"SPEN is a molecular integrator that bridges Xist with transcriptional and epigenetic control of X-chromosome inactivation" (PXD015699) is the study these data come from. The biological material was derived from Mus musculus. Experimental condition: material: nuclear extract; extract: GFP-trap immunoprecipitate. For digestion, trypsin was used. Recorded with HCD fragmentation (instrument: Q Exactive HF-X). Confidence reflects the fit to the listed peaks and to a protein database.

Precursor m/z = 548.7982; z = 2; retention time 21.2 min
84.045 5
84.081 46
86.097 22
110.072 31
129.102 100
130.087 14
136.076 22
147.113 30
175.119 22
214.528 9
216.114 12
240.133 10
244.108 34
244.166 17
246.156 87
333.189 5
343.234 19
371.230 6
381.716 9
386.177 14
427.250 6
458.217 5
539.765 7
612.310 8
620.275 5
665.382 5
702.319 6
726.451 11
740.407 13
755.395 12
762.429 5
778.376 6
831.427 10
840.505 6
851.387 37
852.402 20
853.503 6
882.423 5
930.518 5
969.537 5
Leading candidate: GWIKEQAHK
Match confidence: 99%
Close rivals: none
Modified residues: none; Calculated monoisotopic mass: 1095.5825 Da; Error: -0.6 ppm; Matched intensity: 48%; Cleavages seen: 4 of 8; Precursor neutral mass: 1095.582 Da
Marked peaks:
84.045 5 E-H2O immonium
84.081 46 K-NH3 immonium
86.097 22 L/I immonium
110.072 31 H immonium
129.102 100 y1-H2O
130.087 14 y1-NH3
136.076 22 none
147.113 30 y1
175.119 22 none
214.528 9 none
216.114 12 a2
240.133 10 none
244.108 34 b2
244.166 17 none
246.156 87 none
333.189 5 none
343.234 19 none
371.230 6 internal-IKE
381.716 9 none
386.177 14 none
427.250 6 y7²⁺
458.217 5 none
539.765 7 none
612.310 8 y5
620.275 5 none
665.382 5 none
702.319 6 none
726.451 11 none
740.407 13 y6
755.395 12 none
762.429 5 none
778.376 6 none
831.427 10 none
840.505 6 none
851.387 37 none
852.402 20 none
853.503 6 y7
882.423 5 none
930.518 5 none
969.537 5 none